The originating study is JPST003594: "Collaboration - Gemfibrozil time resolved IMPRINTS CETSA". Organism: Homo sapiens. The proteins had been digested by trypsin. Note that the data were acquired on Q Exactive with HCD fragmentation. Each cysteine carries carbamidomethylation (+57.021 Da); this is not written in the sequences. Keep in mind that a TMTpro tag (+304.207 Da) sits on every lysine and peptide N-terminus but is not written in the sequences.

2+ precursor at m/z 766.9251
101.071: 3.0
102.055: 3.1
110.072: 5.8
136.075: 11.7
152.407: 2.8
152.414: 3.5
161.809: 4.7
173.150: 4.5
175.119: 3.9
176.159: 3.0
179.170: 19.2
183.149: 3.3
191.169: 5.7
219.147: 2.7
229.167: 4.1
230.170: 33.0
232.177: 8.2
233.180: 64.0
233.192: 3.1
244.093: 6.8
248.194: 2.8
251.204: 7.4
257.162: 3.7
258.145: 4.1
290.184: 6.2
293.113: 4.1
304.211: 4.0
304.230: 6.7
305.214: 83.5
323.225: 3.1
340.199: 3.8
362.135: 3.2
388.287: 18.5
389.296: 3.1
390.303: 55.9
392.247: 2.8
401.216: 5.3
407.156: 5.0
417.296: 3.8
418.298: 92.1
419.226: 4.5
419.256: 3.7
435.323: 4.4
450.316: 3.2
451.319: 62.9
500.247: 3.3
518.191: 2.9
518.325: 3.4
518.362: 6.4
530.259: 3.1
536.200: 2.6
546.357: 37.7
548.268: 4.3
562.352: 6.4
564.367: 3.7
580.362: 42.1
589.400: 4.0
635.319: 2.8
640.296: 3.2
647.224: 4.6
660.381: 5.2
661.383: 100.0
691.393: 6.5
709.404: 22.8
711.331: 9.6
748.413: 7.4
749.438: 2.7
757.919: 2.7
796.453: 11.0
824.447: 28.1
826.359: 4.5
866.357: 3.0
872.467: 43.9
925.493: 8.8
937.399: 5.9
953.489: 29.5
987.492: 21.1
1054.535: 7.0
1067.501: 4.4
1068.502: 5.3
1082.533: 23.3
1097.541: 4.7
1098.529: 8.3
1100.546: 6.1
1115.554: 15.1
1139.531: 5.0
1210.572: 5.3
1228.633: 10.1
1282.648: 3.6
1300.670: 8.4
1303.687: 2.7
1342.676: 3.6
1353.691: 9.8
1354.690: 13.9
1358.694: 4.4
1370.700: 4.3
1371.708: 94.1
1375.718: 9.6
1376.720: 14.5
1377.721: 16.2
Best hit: LQDYEEK (confidence 0.99)
Mods: only the fixed ones | Elemental formula: C56[13C]14H111N11[15N]4O22 | Calculated mass: 1531.8379 Da | Share of listed intensity explained: 57% | Bond coverage: 6 of 6 | Protein's organism: Homo sapiens | Observed mass: 1531.836 Da
Peak identities: 101.071: imm(Q), 102.055: imm(E), 136.075: imm(Y), 244.093: int QD, 293.113: int YE, 305.214: intact tag, 390.303: a1, 407.156: int QDY, 418.298: b1, 451.319: y1, 518.362: a2, 536.200: int QDYE, 546.357: b2, 562.352: y2-18, 580.362: y2, 661.383: b3, 691.393: y3-18, 709.404: y3, 757.919: precursor-18^2, 796.453: a4, 824.447: b4, 872.467: y4, 925.493: a5, 953.489: b5, 987.492: y5, 1054.535: a6, 1082.533: b6, 1097.541: y6-18, 1098.529: y6-17, 1115.554: y6